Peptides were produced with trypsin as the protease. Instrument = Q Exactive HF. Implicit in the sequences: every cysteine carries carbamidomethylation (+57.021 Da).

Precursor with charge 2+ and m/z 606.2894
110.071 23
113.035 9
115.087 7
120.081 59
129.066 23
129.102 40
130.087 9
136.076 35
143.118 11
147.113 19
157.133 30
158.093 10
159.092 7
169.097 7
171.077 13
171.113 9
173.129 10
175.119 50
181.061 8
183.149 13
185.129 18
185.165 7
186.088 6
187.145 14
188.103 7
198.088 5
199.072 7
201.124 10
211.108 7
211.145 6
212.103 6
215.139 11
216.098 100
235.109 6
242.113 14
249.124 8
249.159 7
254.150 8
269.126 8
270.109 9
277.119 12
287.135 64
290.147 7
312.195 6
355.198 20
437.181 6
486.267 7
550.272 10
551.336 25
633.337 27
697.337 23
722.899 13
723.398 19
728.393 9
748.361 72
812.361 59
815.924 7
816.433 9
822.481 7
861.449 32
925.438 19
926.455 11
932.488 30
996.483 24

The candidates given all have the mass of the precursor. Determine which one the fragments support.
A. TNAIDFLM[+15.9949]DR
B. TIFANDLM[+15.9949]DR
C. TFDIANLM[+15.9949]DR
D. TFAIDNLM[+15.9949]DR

A, which is TNAIDFLM[+15.9949]DR. Ion types: b and y; matched: 9 for A, 5 for B, 5 for C and 5 for D.

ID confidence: high
Matched peaks:
175.119 y1
290.147 y2
437.181 y3
697.337 y5
812.361 y6
925.438 y7
996.483 y8
216.098 b2
287.135 b3
158.093 y1-17
486.267 y4-64
633.337 y5-64
748.361 y6-64
861.449 y7-64
932.488 y8-64
198.088 b2-18
199.072 b2-17
269.126 b3-18
270.109 b3-17
188.103 a2
120.081 F immonium